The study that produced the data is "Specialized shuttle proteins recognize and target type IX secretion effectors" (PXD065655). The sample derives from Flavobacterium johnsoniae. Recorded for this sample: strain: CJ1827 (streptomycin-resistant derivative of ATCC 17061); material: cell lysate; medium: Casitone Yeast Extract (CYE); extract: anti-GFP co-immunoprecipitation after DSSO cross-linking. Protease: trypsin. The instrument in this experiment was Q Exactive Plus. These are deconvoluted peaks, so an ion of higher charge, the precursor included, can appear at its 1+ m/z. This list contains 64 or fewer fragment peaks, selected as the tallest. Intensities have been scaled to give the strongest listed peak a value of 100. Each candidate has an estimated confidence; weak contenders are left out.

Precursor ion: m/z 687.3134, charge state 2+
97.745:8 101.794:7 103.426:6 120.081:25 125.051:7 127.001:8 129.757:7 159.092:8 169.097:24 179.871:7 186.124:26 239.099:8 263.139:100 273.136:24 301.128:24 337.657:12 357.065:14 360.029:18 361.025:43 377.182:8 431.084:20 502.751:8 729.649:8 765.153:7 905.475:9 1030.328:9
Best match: NWATTYM[Oxidation]INPF
Posterior probability: 65%
Fragment ions:
97.745 8 unknown
101.794 7 unknown
103.426 6 unknown
120.081 25 imm(F)
125.051 7 unknown
127.001 8 unknown
129.757 7 unknown
159.092 8 imm(W)
169.097 24 unknown
179.871 7 unknown
186.124 26 unknown
239.099 8 unknown
263.139 100 y2
273.136 24 a2
301.128 24 b2
337.657 12 unknown
357.065 14 unknown
360.029 18 unknown
361.025 43 unknown
377.182 8 y3
431.084 20 unknown
502.751 8 unknown
729.649 8 unknown
765.153 7 unknown
905.475 9 unknown
1030.328 9 unknown